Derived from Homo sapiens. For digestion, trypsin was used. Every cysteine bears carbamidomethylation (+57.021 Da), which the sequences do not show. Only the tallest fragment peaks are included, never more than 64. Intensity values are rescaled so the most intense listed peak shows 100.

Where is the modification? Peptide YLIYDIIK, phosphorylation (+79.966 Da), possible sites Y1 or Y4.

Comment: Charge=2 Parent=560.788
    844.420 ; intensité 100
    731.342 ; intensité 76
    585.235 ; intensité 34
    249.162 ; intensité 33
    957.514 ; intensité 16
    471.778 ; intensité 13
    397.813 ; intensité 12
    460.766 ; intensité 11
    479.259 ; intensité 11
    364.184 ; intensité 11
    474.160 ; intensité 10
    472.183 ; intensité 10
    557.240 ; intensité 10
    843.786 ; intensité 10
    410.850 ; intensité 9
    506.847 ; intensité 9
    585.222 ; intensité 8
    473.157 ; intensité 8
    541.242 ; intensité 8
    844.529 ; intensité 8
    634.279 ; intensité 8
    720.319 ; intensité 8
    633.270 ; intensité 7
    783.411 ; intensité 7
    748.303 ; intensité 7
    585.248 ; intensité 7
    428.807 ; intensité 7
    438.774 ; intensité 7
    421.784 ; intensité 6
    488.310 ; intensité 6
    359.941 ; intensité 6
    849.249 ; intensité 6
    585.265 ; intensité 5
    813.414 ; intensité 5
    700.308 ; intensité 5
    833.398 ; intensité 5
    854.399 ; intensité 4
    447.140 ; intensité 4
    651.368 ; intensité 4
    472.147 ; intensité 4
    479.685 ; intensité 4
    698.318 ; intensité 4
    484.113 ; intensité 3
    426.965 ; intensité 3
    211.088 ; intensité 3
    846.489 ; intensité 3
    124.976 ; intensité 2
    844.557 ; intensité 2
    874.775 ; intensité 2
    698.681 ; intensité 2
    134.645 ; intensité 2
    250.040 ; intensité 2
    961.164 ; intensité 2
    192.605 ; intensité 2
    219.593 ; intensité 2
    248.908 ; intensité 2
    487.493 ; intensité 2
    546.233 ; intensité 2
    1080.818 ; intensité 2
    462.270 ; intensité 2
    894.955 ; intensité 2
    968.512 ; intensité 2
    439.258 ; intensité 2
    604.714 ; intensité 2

The modification sits at Y4, so the peptide is YLIY[Phospho]DIIK. Ion(s) y5 at 731.342, y6 at 844.420 and y7 at 957.514: match for Y4, no match for Y1.

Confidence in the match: confident
Identified fragments: 844.420 -> y6 | 731.342 -> y5 | 585.235 -> int LIY[Phospho]D | 249.162 -> a2 | 957.514 -> y7 | 479.259 -> y7++ | 633.270 -> b4 | 748.303 -> b5 | 488.310 -> y4